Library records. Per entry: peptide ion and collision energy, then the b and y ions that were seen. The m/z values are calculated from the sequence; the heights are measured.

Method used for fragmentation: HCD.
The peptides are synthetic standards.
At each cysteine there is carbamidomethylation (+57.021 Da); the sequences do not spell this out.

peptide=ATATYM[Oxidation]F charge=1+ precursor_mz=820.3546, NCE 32
173.09 14 b(2)
313.12 100 y(2)
345.18 21 b(4)
476.18 31 y(3)
508.24 9 b(5)
655.28 5 b(6)

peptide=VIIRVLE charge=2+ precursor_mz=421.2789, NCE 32
148.06 6 y(1)
213.16 7 b(2)
241.68 2 b(4)^2
261.14 2 y(2)
482.34 13 b(4)
516.31 8 y(4)
581.41 5 b(5)
629.40 100 y(5)
694.50 3 b(6)
742.48 29 y(6)

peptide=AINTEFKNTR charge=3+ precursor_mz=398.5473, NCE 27
175.12 4 y(1)
185.13 8 b(2)
276.17 3 y(2)
333.19 6 y(5)^2
390.21 11 y(3)
448.24 26 y(7)^2
505.26 100 y(8)^2
518.30 11 y(4)
561.80 17 y(9)^2
665.37 25 y(5)
794.42 21 y(6)
895.46 5 y(7)

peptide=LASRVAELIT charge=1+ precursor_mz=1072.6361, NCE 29
185.13 3 b(2)
428.26 26 b(4)
527.33 9 b(5)
598.37 9 b(6)
727.41 70 b(7)
801.48 3 y(7)
840.49 37 b(8)
888.51 7 y(8)
953.58 100 b(9)

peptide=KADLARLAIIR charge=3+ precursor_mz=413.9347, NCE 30
175.12 5 y(1)
401.29 1 y(3)
406.78 3 y(7)^2
463.32 19 y(8)^2
472.32 2 y(4)
520.83 31 y(9)^2
556.35 100 y(10)^2
585.41 2 y(5)

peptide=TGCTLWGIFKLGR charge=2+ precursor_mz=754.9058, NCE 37
159.08 13 b(2)
175.12 27 y(1)
232.14 15 y(2)
319.11 19 b(3)
345.22 11 y(3)
420.15 4 b(4)
473.32 10 y(4)
488.79 6 y(8)^2
620.39 26 y(5)
733.47 10 y(6)
790.49 98 y(7)
976.57 100 y(8)
1089.66 28 y(9)
1190.70 17 y(10)

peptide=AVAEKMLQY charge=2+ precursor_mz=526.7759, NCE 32
171.11 100 b(2)
182.08 55 y(1)
242.15 24 b(3)
310.14 12 y(2)
371.19 7 b(4)
406.20 3 y(6)^2
423.22 3 y(3)
499.29 3 b(5)
554.26 2 y(4)
630.33 12 b(6)
682.36 11 y(5)
743.41 9 b(7)
811.40 8 y(6)
871.47 4 b(8)
882.44 39 y(7)

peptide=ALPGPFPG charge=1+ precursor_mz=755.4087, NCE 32
173.09 27 y(2)
185.13 2 b(2)
320.16 3 y(3)
339.20 4 b(4)
417.21 11 y(4)
474.23 7 y(5)
571.29 100 y(6)
583.32 5 b(6)
684.37 1 y(7)

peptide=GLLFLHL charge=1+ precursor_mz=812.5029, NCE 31
269.16 100 y(2)
284.20 46 b(3)
382.24 17 y(3)
431.27 22 b(4)
529.31 10 y(4)
544.35 10 b(5)
642.40 7 y(5)
681.41 22 b(6)

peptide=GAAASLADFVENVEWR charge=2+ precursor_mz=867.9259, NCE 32
129.07 7 b(2)
175.12 19 y(1)
200.10 45 b(3)
271.14 15 b(4)
358.17 14 b(5)
361.20 39 y(2)
471.26 8 b(6)
490.24 18 y(3)
542.29 3 b(7)
589.31 9 y(4)
657.32 3 b(8)
703.35 27 y(5)
804.39 2 b(9)
832.39 44 y(6)
931.46 37 y(7)
1078.53 53 y(8)
1193.56 75 y(9)
1264.60 100 y(10)
1377.68 28 y(11)
1464.71 34 y(12)
1535.75 5 y(13)

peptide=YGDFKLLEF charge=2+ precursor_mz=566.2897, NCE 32
166.09 100 y(1)
221.09 27 b(2)
295.13 7 y(2)
336.12 36 b(3)
483.19 9 b(4)
611.28 11 b(5)
649.39 11 y(5)
724.37 34 b(6)
837.45 25 b(7)
911.49 10 y(7)
966.49 22 b(8)
968.51 25 y(8)